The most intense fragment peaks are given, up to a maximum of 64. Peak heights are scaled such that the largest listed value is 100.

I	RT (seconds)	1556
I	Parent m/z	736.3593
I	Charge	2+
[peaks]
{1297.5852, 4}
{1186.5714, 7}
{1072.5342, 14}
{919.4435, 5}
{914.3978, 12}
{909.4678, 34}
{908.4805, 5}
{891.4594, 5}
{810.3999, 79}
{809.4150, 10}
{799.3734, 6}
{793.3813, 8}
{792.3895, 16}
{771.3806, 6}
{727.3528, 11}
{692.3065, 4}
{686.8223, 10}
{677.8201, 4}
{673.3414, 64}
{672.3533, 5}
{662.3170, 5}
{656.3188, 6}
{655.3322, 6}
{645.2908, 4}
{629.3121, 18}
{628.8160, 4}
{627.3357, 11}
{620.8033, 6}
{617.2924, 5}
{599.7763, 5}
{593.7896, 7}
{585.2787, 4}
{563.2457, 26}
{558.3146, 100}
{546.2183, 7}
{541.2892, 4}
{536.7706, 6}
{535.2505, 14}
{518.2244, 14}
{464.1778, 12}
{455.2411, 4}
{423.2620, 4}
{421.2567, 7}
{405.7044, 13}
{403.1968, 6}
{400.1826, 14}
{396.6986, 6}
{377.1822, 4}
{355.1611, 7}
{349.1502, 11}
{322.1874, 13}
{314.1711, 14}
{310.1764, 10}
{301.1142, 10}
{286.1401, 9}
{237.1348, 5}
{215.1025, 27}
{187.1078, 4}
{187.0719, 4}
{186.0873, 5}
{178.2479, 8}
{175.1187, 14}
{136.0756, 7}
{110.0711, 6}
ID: VDANYVHN[Deamidated]HVFR, probability 0.99
Elemental formula: C66H94N20O19 | Calculated mass: 1470.7004 Da | Error: +2.5 ppm | Share of listed intensity explained: 80% | Bond coverage: 11 of 11 | Order not fixed by the main ion series: none
Labelled peaks: imm(H) = 110.0711, imm(Y) = 136.0756, y1 = 175.1187, int AN = 186.0873, int DA = 187.0719, a2 = 187.1078, b2 = 215.1025, int VH = 237.1348, b3 = 286.1401, int DAN = 301.1142, y2 = 322.1874, int ANY = 349.1502, int NYV = 377.1822, b4 = 400.1826, y6(2+) = 405.7044, y3 = 421.2567, y7(2+) = 455.2411, int DANY = 464.1778, a5 = 535.2505, y8(2+) = 536.7706, y4-NH3 = 541.2892, b5-NH3 = 546.2183, y4 = 558.3146, b5 = 563.2457, y9-NH3(2+) = 585.2787, y9(2+) = 593.7896, y10(2+) = 629.3121, b6-NH3 = 645.2908, y5-NH3 = 656.3188, b6 = 662.3170, y5 = 673.3414, y11-H2O(2+) = 677.8201, y11(2+) = 686.8223, p-H2O(2+) = 727.3528, a7 = 771.3806, y6-NH3 = 793.3813, b7 = 799.3734, y6 = 810.3999, y7 = 909.4678, b8 = 914.3978, y8 = 1072.5342, y9 = 1186.5714, b11 = 1297.5852

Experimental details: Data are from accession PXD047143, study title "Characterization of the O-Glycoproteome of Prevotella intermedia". Sample organism: Prevotella intermedia ATCC 25611 = DSM 20706. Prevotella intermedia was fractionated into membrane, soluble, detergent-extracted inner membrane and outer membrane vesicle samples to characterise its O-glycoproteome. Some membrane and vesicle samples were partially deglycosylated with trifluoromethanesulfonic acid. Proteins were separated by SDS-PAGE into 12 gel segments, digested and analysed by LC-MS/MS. The sample: strain: ATCC 25611. The enzyme used for digestion was trypsin. Mass spectrometer: Orbitrap Fusion Lumos.